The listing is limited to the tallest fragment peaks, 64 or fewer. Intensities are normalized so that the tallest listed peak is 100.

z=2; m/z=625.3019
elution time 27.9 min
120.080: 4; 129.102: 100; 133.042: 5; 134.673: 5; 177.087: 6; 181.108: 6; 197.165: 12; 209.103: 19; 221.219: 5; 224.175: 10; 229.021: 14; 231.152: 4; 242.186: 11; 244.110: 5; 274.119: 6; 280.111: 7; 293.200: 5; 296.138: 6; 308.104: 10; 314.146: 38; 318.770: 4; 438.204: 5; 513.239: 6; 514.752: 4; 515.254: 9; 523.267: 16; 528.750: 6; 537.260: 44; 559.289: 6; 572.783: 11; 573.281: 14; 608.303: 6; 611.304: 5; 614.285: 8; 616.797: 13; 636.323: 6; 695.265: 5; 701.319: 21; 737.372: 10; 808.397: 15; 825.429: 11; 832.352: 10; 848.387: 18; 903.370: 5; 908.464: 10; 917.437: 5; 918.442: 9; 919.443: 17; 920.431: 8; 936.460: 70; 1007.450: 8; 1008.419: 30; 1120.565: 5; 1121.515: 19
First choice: KLC(cam)FSTAQHAS (confidence 0.99)
Mods: carbamidomethylation on C3
Formula: C53H84N16O17S
Share of listed intensity explained: 62%
Protein match: Heterogeneous nuclear ribonucleoprotein L (HNRNPL, P14866)
Organism: Homo sapiens
Neutral mass: 1248.589 Da
Fragment annotation: 120.080 -> immonium F; 133.042 -> immonium C(cam); 177.087 -> y2; 181.108 -> internal HA-CO; 209.103 -> internal HA; 224.175 -> b2-H2O; 242.186 -> b2; 280.111 -> internal C(cam)F-CO; 296.138 -> y3-H2O; 308.104 -> internal C(cam)F; 314.146 -> y3; 513.239 -> y5; 528.750 -> b9-NH3²⁺; 537.260 -> b9²⁺; 572.783 -> b10²⁺; 573.281 -> b10²⁺+i; 614.285 -> y6; 616.797 -> parent-NH3²⁺; 636.323 -> b5; 701.319 -> y7; 737.372 -> b6; 808.397 -> b7; 848.387 -> y8; 908.464 -> a8; 918.442 -> b8-H2O; 919.443 -> b8-NH3; 936.460 -> b8; 1008.419 -> y9; 1121.515 -> y10

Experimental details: Sample organism: Homo sapiens. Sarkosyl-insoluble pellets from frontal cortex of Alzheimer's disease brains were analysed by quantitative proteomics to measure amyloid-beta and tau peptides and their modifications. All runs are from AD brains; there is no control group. Recorded for this sample: material: frontal cortex; clinical group: Alzheimer's disease. Protein cleavage by Lys-N. Tandem mass spectra were obtained on Orbitrap Eclipse by means of HCD fragmentation.